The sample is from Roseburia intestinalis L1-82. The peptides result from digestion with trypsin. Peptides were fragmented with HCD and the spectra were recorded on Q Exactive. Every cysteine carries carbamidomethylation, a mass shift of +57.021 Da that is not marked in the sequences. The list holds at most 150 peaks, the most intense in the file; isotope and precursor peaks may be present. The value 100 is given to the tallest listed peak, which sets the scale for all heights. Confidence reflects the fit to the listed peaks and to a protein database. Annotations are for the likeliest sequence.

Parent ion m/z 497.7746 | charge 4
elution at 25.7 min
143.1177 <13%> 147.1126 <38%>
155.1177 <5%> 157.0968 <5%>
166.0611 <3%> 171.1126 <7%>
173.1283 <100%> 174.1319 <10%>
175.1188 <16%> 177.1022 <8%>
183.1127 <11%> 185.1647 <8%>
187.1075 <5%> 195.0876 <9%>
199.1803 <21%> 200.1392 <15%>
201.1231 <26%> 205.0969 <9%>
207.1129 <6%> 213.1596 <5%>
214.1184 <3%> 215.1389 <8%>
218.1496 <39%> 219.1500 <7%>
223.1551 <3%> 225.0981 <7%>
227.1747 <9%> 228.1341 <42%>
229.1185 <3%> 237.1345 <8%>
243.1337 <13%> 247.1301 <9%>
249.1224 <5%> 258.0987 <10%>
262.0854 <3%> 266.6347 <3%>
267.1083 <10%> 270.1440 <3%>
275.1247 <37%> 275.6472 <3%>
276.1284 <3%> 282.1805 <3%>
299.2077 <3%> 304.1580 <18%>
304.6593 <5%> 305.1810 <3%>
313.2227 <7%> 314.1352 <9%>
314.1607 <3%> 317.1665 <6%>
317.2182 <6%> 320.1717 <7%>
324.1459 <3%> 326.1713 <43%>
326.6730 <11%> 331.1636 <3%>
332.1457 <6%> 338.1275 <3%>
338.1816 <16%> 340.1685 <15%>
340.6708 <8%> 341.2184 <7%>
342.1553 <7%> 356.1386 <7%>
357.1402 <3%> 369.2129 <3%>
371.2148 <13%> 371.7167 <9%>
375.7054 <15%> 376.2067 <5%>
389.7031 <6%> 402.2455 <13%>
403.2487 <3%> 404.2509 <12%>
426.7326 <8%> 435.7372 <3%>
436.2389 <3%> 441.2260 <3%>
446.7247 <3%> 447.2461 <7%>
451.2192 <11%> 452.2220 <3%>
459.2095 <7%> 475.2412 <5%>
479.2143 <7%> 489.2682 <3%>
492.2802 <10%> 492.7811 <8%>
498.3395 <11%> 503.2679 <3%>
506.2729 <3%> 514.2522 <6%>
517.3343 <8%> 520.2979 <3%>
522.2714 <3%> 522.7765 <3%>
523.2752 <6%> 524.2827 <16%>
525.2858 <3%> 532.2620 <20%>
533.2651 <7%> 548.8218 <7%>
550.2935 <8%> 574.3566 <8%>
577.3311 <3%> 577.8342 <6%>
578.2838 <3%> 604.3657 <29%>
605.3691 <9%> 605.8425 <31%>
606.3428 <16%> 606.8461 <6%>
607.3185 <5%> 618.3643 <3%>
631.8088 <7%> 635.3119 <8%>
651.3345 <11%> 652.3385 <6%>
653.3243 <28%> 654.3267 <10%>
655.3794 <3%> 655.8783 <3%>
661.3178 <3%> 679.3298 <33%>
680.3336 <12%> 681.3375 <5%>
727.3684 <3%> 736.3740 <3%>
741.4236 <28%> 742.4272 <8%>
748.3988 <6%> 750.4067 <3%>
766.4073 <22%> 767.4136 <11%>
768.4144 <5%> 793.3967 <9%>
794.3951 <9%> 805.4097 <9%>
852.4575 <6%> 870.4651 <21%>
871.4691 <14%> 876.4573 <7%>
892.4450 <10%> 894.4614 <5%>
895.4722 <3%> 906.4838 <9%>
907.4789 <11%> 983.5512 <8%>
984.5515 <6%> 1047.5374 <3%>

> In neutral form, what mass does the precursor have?
The neutral mass is 1987.069 Da, from (m/z − 1.00728) × 4.

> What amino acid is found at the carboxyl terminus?
That is lysine (K).

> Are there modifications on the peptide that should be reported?
None to report.

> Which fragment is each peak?
y1 at 147.1126, y2 at 218.1496, y3 at 317.2182, y4 at 404.2509, y5 at 517.3343, y6 at 604.3657, y7 at 741.4236, y7 2+ at 371.2148, y8 at 870.4651, y8 2+ at 435.7372, y9 at 983.5512, y9 2+ at 492.2802, y10 2+ at 548.8218, y11 2+ at 577.3311, y12 2+ at 605.8425, y13 2+ at 655.3794, b2 at 201.1231, b3 at 338.1816, b4 at 475.2412, b5 at 532.2620, b5 2+ at 266.6347, b6 at 679.3298, b6 2+ at 340.1685, b7 2+ at 389.7031, b9 at 892.4450, b9 2+ at 446.7247, b10 2+ at 503.2679, b14 2+ at 736.3740, y2-H2O at 200.1392, y3-H2O at 299.2077, y8-H2O at 852.4575, y8-H2O 2+ at 426.7326, b2-H2O at 183.1127, b3-H2O at 320.1717, b4-H2O 2+ at 229.1185, b5-H2O at 514.2522, b6-H2O at 661.3178, b6-H2O 2+ at 331.1636, b14-H2O 2+ at 727.3684, a2 at 173.1283, a4 at 447.2461, a6 at 651.3345, internal GL-CO at 143.1177, internal VG at 157.0968, internal GL at 171.1126, internal GF-CO at 177.1022, internal SV at 187.1075, internal HG at 195.0876, internal LL-CO at 199.1803, internal GF at 205.0969, internal VGG at 214.1184, internal LE-CO at 215.1389, internal HS at 225.0981, internal LL at 227.1747, internal VH at 237.1345, internal LE at 243.1337, internal HH-CO at 247.1301, internal EH at 267.1083, internal HH at 275.1247, internal HHG at 332.1457, internal HGF at 342.1553, internal HGFV at 441.2260, internal HHGF at 479.2143, a2 iso1 at 174.1319, internal HH iso1 at 276.1284, b6 2+ iso1 at 340.6708, y7 2+ iso1 at 371.7167, y8 2+ iso1 at 436.2389, y9 2+ iso1 at 492.7811, b5 iso1 at 533.2651, y6 iso1 at 605.3691, y12 2+ iso1 at 606.3428, y12 2+ iso2 at 606.8461, a6 iso1 at 652.3385, y13 2+ iso1 at 655.8783, b6 iso1 at 680.3336, b6 iso2 at 681.3375, y7 iso1 at 742.4272, y8 iso1 at 871.4691, y9 iso1 at 984.5515

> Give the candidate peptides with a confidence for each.
TVHHGFVGGLLEHSLSVAK, probability 0.99
Probable second peptide in the scan: AGVLETTFR (2+), giving y1 at 175.1188, b3 at 228.1341, b4 at 341.2184, y4 at 524.2827, y5 at 653.3243, y6 at 766.4073